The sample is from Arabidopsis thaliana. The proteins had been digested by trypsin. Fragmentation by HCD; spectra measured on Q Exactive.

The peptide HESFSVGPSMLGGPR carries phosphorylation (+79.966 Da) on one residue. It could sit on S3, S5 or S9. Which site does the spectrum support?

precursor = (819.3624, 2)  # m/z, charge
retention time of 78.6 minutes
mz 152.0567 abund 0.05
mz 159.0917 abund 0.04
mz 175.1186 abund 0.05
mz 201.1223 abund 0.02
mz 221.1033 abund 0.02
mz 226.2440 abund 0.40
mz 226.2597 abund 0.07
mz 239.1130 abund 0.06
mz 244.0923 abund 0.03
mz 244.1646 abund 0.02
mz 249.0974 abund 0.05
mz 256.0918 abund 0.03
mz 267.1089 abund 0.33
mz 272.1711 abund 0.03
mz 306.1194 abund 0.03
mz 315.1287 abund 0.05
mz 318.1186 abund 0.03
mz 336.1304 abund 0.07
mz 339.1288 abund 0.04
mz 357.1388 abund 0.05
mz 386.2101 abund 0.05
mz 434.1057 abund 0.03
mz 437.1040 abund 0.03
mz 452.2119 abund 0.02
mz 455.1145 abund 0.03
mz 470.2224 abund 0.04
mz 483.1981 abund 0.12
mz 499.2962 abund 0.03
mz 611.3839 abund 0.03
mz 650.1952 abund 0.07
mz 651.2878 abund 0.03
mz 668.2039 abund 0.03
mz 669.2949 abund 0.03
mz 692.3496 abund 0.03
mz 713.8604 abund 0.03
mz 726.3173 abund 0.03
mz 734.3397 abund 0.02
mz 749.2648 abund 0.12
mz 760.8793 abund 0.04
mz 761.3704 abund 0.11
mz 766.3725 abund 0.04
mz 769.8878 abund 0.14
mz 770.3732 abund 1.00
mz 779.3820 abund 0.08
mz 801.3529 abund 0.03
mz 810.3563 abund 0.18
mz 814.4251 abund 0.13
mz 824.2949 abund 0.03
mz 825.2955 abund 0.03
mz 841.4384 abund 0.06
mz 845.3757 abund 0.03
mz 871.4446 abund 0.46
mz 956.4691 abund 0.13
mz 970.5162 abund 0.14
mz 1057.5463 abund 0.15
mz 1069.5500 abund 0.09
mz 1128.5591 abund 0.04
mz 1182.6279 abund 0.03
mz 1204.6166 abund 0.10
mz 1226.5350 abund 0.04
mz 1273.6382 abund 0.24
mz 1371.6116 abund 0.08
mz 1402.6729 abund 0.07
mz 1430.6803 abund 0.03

S3 bears the modification, and the peptide is HES[Phospho]FSVGPSMLGGPR. With the modification on S3 there is a fit to b3 at 434.1057, y11 at 1057.5463 and y12 at 1204.6166; with it on S5 there is not. S3, not S9, is consistent with y9 at 871.4446, y10 at 970.5162 and y11 at 1057.5463.

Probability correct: 99%
Annotation: y1 175.1186, a2 239.1130, b2-H2O 249.0974, b2 267.1089, y2 272.1711, b3-H3PO4 336.1304, y4 386.2101, b3 434.1057, b4-H3PO4 483.1981, y5 499.2962, b5-H2O 650.1952, b5 668.2039, b6-H3PO4 669.2949, b7-H3PO4 726.3173, b6-H2O 749.2648, p-H3PO4++ 770.3732, p-H2O++ 810.3563, y8 814.4251, b7 824.2949, b7 isotope 825.2955, y9 871.4446, y10 970.5162, y11 1057.5463, y12 1204.6166, y13-H3PO4 1273.6382, y13 1371.6116, y14-H3PO4 1402.6729